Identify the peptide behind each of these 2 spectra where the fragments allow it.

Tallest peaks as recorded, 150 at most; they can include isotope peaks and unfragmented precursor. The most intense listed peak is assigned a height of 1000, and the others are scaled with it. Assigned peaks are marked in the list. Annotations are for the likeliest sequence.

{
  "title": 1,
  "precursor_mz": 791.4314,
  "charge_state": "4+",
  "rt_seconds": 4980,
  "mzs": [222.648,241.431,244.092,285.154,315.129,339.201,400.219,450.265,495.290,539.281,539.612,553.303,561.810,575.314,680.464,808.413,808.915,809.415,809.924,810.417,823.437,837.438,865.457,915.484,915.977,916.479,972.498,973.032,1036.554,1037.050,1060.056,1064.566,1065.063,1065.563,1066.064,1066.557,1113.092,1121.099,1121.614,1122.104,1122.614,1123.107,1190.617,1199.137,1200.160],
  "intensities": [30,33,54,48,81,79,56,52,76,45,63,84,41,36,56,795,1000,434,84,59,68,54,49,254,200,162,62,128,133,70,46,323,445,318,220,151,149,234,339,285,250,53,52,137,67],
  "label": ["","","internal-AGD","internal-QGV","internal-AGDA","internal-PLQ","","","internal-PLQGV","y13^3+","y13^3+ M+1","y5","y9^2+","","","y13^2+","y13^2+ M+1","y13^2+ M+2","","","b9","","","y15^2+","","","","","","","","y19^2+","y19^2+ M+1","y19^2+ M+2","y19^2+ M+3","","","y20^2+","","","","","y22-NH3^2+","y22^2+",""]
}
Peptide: IAGDAPLQGVLGGALTIPC(cam)HVHYLRPPPSR
Confidence: 0.90
Could also be: -
PTMs: carbamidomethylation on C19
Share of listed intensity explained: 65%
Stretches of unproven order: I1-Q8, G12-L15, T16-I17, P18-V21, H22-R25, P26-R30

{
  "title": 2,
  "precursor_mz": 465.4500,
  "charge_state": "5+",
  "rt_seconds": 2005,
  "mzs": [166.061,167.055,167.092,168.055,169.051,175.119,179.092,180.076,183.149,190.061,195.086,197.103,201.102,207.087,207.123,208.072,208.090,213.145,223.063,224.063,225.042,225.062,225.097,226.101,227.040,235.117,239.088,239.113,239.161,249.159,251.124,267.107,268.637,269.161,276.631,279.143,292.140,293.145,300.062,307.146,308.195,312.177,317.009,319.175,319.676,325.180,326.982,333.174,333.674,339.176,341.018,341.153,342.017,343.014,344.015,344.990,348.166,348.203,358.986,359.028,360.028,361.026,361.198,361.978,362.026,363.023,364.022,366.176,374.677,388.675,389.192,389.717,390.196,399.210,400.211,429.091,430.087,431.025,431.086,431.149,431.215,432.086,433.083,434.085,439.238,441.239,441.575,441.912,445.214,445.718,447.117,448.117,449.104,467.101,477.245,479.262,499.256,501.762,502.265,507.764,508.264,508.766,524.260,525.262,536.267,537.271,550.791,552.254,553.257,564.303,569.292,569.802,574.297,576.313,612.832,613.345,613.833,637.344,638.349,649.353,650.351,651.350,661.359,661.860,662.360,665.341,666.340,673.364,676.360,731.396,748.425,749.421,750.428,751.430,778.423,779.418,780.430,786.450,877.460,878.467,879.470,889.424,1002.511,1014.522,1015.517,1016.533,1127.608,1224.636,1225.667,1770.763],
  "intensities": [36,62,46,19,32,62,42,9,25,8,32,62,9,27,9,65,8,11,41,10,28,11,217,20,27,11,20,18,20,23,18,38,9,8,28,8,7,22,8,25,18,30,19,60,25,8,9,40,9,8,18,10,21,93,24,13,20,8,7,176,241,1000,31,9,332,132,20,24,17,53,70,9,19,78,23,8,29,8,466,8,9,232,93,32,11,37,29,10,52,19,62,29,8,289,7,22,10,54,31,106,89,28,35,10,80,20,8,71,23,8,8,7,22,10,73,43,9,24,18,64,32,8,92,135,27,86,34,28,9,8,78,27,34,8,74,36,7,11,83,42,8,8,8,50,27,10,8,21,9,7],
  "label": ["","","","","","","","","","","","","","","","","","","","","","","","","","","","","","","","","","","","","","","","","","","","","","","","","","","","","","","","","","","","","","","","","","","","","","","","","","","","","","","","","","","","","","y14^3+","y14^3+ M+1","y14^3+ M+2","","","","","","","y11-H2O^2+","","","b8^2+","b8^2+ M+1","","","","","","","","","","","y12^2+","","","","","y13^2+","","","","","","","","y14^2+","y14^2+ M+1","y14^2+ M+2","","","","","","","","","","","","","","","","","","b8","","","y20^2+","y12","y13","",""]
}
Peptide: QYGFPRRPPPRGSQAAQGGPAK
Confidence: 0.60
Could also be: something unlisted [0.40]

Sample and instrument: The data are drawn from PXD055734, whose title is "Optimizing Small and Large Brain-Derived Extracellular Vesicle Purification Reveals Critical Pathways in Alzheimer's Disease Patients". Sample: Homo sapiens. Experimental condition: material: brain-derived extracellular vesicles (prefrontal cortex, post-mortem); clinical group: Alzheimer's disease; extract: enriched-small extracellular vesicles; brain dissociation enzyme: papain. The proteins had been digested by trypsin. Run on Q Exactive, fragmented with HCD.